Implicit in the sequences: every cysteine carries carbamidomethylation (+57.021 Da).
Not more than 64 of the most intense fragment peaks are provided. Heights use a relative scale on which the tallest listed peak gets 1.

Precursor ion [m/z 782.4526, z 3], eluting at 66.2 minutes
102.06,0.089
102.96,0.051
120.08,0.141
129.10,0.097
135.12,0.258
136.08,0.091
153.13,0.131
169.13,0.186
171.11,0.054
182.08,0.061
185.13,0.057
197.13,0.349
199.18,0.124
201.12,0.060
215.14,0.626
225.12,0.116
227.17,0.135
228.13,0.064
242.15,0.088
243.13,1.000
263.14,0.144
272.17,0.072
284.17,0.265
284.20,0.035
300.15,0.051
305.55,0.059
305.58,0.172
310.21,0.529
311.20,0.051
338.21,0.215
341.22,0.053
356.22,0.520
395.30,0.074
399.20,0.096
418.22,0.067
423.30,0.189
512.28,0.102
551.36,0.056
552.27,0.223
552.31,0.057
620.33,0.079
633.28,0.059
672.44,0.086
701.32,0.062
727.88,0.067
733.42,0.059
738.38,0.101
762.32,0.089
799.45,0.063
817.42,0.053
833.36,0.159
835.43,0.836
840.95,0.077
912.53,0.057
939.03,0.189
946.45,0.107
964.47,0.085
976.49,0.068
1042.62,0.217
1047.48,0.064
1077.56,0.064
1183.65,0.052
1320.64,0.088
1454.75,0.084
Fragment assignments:
- 153.13: y1 +K(+6)
- 284.17: y2 +M
- 399.20: y3 +D
- 512.28: y4 +I
- 738.38: y6 +PE
- 835.43: y7 +P
- 418.22: y7^2+
- 964.47: y8 +E
- 1077.56: y9 +L
- 1320.64: y11 +DQ
- 1454.75: y12 +K(+6)
- 727.88: y12^2+
- 939.03: y16^2+
- 243.13: b2 +EL
- 356.22: b3 +L
- 135.12: y1-H2O
- 817.42: y7-H2O
- 225.12: b2-H2O
- 338.21: b3-H2O
- 102.06: a1
- 215.14: a2
- 169.13: internal PV-CO
- 197.13: internal PV
- 199.18: internal LL-CO
- 227.17: internal LL
- 242.15: internal QL
- 310.21: internal LPV
- 423.30: internal LLPV
- 552.27: internal PPEID
- 672.44: internal PVLIK(+6)D
Assignment: ELLLPVLIK(+6)DQLEPPEIDMK(+6)
Probability correct: 0.99
PTMs: a heavy SILAC label on K9 and a heavy SILAC label on K20 | Molecular formula: C95[13C]12H181N23O32S | Monoisotopic mass: 2344.3366 Da | Intensity explained: 72% | Backbone bonds with an ion: 13 of 19 | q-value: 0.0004 | Protein match: Titin (Ttn, A2ASS6) | Taxon: Mus musculus | Order not fixed by the main ion series: E1-L2, P5-I8, D10-Q11, P15-E16

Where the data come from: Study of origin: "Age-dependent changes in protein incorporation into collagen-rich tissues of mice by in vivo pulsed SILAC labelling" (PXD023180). Sample origin: Mus musculus. Experimental condition: treatment: pulsed SILAC heavy lysine diet. Proteolysis was carried out with trypsin. These are HCD spectra.